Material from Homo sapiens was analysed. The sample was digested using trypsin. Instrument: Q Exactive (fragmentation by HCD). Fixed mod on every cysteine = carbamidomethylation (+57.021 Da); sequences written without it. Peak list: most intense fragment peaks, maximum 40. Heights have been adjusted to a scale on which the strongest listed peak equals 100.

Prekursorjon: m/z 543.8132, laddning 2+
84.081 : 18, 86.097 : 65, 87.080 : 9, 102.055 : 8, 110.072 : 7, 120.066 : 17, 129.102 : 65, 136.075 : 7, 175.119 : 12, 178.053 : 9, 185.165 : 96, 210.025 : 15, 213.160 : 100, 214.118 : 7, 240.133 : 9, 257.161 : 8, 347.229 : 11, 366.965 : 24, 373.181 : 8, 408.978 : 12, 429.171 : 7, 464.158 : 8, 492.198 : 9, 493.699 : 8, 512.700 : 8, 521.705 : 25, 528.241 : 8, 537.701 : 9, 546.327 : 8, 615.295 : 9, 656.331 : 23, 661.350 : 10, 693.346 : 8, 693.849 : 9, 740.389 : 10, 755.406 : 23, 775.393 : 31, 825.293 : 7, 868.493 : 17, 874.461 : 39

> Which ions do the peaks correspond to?
* 84.081 = Imm-K-NH3
* 86.097 = Imm-L/I
* 102.055 = y1-H2O+
* 120.066 = y1+
* 185.165 = a2+
* 213.160 = b2+
* 214.118 = internal-VN
* 257.161 = internal-QK
* 347.229 = y3+
* 429.171 = internal-NDAQ
* 546.327 = y5+
* 661.350 = y6+
* 740.389 = b7+
* 775.393 = y7+
* 868.493 = b8+
* 874.461 = y8+

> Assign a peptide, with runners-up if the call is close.
VLVNDAQKVT, probability 99%

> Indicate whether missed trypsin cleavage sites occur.
1 altogether: after K8.